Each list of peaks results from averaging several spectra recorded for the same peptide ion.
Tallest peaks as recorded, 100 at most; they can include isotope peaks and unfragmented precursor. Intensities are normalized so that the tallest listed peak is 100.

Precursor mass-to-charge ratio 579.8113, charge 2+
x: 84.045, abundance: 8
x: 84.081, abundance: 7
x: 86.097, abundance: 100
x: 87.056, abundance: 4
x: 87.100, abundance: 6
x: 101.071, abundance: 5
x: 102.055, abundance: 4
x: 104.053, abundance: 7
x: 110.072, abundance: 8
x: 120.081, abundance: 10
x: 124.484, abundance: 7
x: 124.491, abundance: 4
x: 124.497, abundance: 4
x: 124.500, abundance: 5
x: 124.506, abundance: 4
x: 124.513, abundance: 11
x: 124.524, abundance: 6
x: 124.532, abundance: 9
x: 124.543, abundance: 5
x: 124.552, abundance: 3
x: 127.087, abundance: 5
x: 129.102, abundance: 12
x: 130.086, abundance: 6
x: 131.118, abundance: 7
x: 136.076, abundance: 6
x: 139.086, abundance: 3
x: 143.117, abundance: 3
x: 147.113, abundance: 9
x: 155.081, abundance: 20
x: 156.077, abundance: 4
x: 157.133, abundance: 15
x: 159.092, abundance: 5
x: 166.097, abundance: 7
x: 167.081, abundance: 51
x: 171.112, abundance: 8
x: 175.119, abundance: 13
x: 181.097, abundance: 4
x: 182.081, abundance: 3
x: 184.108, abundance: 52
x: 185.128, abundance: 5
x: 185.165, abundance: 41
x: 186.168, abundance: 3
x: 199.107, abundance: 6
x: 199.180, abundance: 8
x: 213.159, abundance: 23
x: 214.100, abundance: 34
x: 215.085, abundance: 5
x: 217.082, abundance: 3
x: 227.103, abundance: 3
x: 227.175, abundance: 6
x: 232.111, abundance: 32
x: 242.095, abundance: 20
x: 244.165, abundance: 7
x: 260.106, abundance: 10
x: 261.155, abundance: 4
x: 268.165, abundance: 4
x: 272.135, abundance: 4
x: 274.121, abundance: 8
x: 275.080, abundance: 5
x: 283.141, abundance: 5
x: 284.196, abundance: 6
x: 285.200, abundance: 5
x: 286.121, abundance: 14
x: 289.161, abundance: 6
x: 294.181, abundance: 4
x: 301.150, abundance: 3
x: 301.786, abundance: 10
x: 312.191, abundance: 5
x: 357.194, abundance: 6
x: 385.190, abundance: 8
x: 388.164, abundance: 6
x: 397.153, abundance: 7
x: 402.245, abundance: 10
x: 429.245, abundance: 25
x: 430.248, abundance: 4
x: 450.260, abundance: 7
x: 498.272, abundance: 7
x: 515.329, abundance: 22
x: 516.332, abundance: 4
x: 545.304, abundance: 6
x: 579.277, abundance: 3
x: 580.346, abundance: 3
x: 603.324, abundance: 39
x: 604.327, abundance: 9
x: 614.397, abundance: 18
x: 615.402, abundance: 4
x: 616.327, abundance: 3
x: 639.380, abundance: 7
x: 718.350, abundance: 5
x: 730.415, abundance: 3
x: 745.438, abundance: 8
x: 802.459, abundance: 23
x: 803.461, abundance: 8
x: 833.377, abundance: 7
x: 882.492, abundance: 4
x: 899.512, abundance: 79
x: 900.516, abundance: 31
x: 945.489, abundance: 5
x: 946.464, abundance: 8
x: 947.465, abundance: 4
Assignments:
175.119,y1 +R
603.324,y5
718.350,y6 +D
833.377,y7 +D
946.464,y8 +L
213.159,b2 +VL
185.165,a2
86.097,imm L/I
120.081,imm F
87.100,imm L/I 13C
186.168,a2 13C
604.327,y5 13C
947.465,y8 13C
Candidate sequences:
  VLLDDPSPFR (probable, 95%)
Chemical formula: C53H83N13O16 | Theoretical neutral mass: 1157.6081 Da | Explained intensity: 24% | Species: Escherichia coli | Stretches of unproven order: V1-L2, P6-F9
Apparently also in the isolation window: QMPGMVLINR (2+), giving b2 260.106, y2 289.161, y3 402.245, y4 515.329, y5 614.397, y6 745.438, y7 802.459, y8 899.512

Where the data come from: Sample organism: Escherichia coli. Which fragmentation method? HCD.